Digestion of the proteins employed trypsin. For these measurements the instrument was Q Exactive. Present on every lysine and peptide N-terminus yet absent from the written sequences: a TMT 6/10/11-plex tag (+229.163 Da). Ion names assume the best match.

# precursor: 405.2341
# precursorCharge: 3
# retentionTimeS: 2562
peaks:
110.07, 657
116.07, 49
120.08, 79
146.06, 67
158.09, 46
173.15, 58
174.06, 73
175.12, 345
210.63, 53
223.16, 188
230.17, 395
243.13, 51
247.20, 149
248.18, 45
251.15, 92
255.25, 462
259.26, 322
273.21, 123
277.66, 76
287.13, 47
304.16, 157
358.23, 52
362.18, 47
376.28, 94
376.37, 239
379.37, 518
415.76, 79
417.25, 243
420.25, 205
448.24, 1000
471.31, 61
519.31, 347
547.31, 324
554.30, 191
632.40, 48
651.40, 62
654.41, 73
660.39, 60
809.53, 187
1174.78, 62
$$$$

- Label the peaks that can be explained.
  [(448.24, "b1"), (110.07, "H immonium"), (230.17, "whole tag"), (519.31, "a2"), (175.12, "y1"), (547.31, "b2"), (417.25, "y3"), (420.25, "a1"), (554.30, "y4"), (223.16, "int(IH-CO)"), (304.16, "y2"), (251.15, "int(IH)"), (277.66, "y4²⁺"), (660.39, "b3"), (243.13, "int(IE)"), (632.40, "a3"), (287.13, "y2-NH3"), (158.09, "y1-NH3")]

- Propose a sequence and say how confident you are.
  W[Dioxidation]VIHIER 0.90

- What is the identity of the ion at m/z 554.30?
  The peak at m/z 554.30 belongs to y4, i.e. the last 4 residues (HIER), charge 1+.

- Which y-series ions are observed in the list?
  y1, y2, y3 and y4.